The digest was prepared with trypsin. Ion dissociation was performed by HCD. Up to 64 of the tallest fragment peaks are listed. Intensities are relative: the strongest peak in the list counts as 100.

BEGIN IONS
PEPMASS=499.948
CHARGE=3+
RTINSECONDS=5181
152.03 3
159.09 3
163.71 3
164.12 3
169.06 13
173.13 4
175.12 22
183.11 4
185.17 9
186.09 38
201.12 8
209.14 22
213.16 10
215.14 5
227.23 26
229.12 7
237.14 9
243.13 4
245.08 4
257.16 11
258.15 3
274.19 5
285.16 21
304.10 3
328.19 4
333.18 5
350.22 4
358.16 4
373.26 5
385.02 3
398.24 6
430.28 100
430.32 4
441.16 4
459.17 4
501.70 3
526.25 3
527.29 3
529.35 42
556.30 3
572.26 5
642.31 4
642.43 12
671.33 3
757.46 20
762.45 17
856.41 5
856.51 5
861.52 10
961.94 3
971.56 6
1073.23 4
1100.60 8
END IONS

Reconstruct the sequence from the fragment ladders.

In neutral form, the 3+ precursor at m/z 499.948 has a mass of 1496.822 Da.

y ladder (C-terminus first), start = water + proton (19.018):
y1 175.12: +156.10 = R
y2 274.19: +99.07 = V
y3 373.26: +99.07 = V
y4 430.28: +57.02 = G
y5 529.35: +99.07 = V
y6 642.43: +113.08 = L/I
y7 757.46: +115.03 = D
y9 971.56: +214.10 = possibly D + V (order not shown)
y10 1100.60: +129.04 = E
Delta (MH+ - last y): 397.23 = a gap that this step does not resolve

Beginning at a proton (1.007), read the b ions from the N-terminus:
b2 186.09: +185.08 = possibly A + N, or G + Q (order not shown)
b3 285.16: +99.07 = V
b4 398.24: +113.08 = L/I
b5 527.29: +129.05 = E
b6 642.31: +115.02 = D
b8 856.41: +214.10 = possibly D + V (order not shown)

Given the precursor mass, the b ion at 642.31 and the y ion at 757.46 break bonds that are 99.07 apart: V

That gives (185.08 Da)VLEDVDLVGVVR; these steps do not settle the rest. L = Leu or Ile.

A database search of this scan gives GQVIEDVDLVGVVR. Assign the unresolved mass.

The gap of 185.08 is GQ, calculated 185.080.
The peptide's calculated mass is 1496.820 Da.

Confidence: confident, 99%
Explained peaks: 175.12: y1, 274.19: y2, 373.26: y3, 430.28: y4, 529.35: y5, 642.43: y6, 757.46: y7, 971.56: y9, 1100.60: y10, 186.09: b2, 285.16: b3, 398.24: b4, 527.29: b5, 642.31: b6, 856.41: b8, 169.06: b2-NH3, 257.16: a3, 185.17: internal-VI-CO, 201.12: internal-DL-CO, 213.16: internal-VI, 215.14: internal-IE-CO, 229.12: internal-DL, 243.13: internal-IE, 245.08: internal-ED, 328.19: internal-VDL, 358.16: internal-IED, 459.17: internal-EDVD